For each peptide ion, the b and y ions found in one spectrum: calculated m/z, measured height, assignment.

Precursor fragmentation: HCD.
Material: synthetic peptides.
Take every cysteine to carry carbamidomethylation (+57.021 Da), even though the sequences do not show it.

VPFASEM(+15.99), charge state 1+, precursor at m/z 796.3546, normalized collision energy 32
(166.053,100.0) [y1]
(415.234,82.0) [b4]
(197.128,75.0) [b2]
(697.286,74.0) [y6]
(344.197,68.0) [b3]
(382.128,49.0) [y3]
(502.266,36.0) [b5]
(631.309,28.0) [b6]
(295.096,26.0) [y2]
(600.233,25.0) [y5]
(453.165,24.0) [y4]

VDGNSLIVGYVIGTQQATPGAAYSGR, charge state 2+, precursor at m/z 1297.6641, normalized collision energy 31
(778.384,100.0) [y8]
(1364.655,80.0) [y14]
(1477.739,44.0) [y15]
(1796.893,41.0) [y18]
(1895.961,29.0) [y19]
(1576.808,26.0) [y16]
(879.432,20.0) [y9]
(586.283,16.0) [b6]
(699.367,16.0) [b7]
(950.469,16.0) [y10]
(1078.528,15.0) [y11]
(553.273,12.0) [y5]
(1206.586,11.0) [y12]
(1307.634,11.0) [y13]
(1018.520,8.0) [b10]
(1739.871,8.0) [y17]
(175.119,4.0) [y1]
(319.172,4.0) [y3]
(482.236,4.0) [y4]
(798.436,4.0) [b8]

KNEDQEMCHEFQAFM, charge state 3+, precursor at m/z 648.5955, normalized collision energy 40
(150.058,100.0) [y1]
(651.248,60.7) [b10^2]
(586.727,29.5) [b9^2]
(297.127,27.9) [y2]
(724.782,18.0) [b11^2]
(487.215,16.4) [b4]
(1035.387,14.8) [b8]
(788.811,11.5) [b12^2]
(875.356,11.5) [b7]
(372.188,9.8) [b3]
(744.316,9.8) [b6]
(615.273,3.3) [b5]
(1172.446,3.3) [b9]

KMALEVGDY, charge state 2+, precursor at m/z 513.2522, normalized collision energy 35
(182.081,100.0) [y1]
(573.307,51.0) [b5]
(297.108,25.0) [y2]
(844.423,23.0) [b8]
(672.375,14.0) [b6]
(444.264,11.0) [b4]
(331.180,7.0) [b3]
(354.130,6.0) [y3]
(729.396,6.0) [b7]
(453.198,5.0) [y4]
(260.143,3.0) [b2]

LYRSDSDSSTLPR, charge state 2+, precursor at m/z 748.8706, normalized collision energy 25
(660.367,100.0) [y6]
(837.374,93.0) [b7]
(862.427,45.0) [y8]
(635.315,43.0) [b5]
(1225.570,21.0) [b11]
(1064.485,20.0) [y10]
(272.172,17.0) [y2]
(610.797,11.0) [y11^2]
(433.256,10.0) [b3]
(175.119,7.0) [y1]
(419.190,6.0) [b7^2]
(1322.622,6.0) [b12]
(385.256,5.0) [y3]
(775.394,5.0) [y7]
(573.336,4.0) [y5]
(977.453,4.0) [y9]
(1112.485,4.0) [b10]
(692.329,3.0) [y12^2]
(277.155,2.0) [b2]

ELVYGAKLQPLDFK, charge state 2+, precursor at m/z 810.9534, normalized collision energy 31
(243.134,100.0) [b2]
(294.181,86.0) [y2]
(619.345,80.0) [y5]
(640.356,55.0) [y11^2]
(342.202,43.0) [b3]
(1116.641,43.0) [y10]
(1279.704,39.0) [y11]
(689.890,35.0) [y12^2]
(147.113,26.0) [y1]
(409.208,26.0) [y3]
(860.488,21.0) [y7]
(1002.562,21.0) [b9]
(988.583,19.0) [y8]
(1327.726,16.0) [b12]
(874.503,13.0) [b8]
(558.824,11.0) [y10^2]
(1059.620,10.0) [y9]
(746.432,9.0) [y13^2]
(1378.773,9.0) [y12]
(747.404,8.0) [y6]
(633.324,7.0) [b6]
(522.292,6.0) [y4]
(761.419,5.0) [b7]
(562.287,4.0) [b5]
(1212.699,4.0) [b11]
(494.795,3.0) [y8^2]
(505.266,3.0) [b4]
(1474.794,3.0) [b13]
(530.313,2.0) [y9^2]
(1099.615,2.0) [b10]

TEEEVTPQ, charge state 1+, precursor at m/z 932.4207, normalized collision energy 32
(244.129,100.0) [y2]
(345.177,30.0) [y3]
(489.183,24.0) [b4]
(231.098,15.0) [b2]
(147.076,12.0) [y1]
(360.140,11.0) [b3]
(588.251,10.0) [b5]
(689.299,7.0) [b6]

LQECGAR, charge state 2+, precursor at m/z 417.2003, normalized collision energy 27
(592.251,100.0) [y5]
(242.150,32.0) [b2]
(463.208,25.0) [y4]
(720.309,19.0) [y6]
(360.658,17.0) [y6^2]
(175.119,11.0) [y1]
(303.178,8.0) [y3]

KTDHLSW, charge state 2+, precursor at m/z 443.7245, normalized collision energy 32
(205.097,100.0) [y1]
(292.129,79.0) [y2]
(482.236,79.0) [b4]
(595.320,36.0) [b5]
(682.352,32.0) [b6]
(758.347,21.0) [y6]
(341.680,14.0) [b6^2]
(298.164,11.0) [b5^2]
(657.299,7.0) [y5]
(345.177,6.0) [b3]
(241.622,5.0) [b4^2]
(542.272,5.0) [y4]

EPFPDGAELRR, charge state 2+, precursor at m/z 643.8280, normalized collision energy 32
(579.307,100.0) [y10^2]
(351.206,90.0) [y6^2]
(457.246,40.0) [y8^2]
(175.119,33.0) [y1]
(701.405,28.0) [y6]
(530.780,23.0) [y9^2]
(913.485,18.0) [y8]
(444.304,8.0) [y3]
(1112.537,8.0) [b10]
(227.103,7.0) [b2]
(816.432,6.0) [y7]
(1060.553,5.0) [y9]
(586.251,2.0) [b5]
(374.171,1.0) [b3]

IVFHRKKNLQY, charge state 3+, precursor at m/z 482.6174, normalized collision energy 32
(617.346,100.0) [y9^2]
(666.880,63.0) [y10^2]
(182.081,59.0) [y1]
(213.160,26.0) [b2]
(512.314,17.0) [b8^2]
(568.856,16.0) [b9^2]
(632.885,16.0) [b10^2]
(543.812,10.0) [y8^2]
(310.140,8.0) [y2]
(793.457,6.0) [y6]
(397.232,3.0) [y6^2]

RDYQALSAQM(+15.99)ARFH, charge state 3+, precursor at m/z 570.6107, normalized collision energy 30
(634.294,100.0) [b5]
(747.378,47.0) [b6]
(530.283,40.0) [y4]
(677.319,40.0) [y5]
(156.077,39.0) [y1]
(704.344,38.0) [b12^2]
(317.651,34.0) [b5^2]
(805.377,34.0) [y6]
(834.410,32.0) [b7]
(905.448,29.0) [b8]
(876.414,25.0) [y7]
(777.878,24.0) [b13^2]
(417.709,23.0) [b7^2]
(459.246,23.0) [y3]
(438.711,22.0) [y7^2]
(963.447,19.0) [y8]
(403.192,15.0) [y6^2]
(339.163,13.0) [y5^2]
(374.193,11.0) [b6^2]
(482.227,11.0) [y8^2]
(453.227,9.0) [b8^2]
(517.257,8.0) [b9^2]
(1033.506,7.0) [b9]
(303.145,5.0) [y2]
(538.769,5.0) [y9^2]
(590.774,4.0) [b10^2]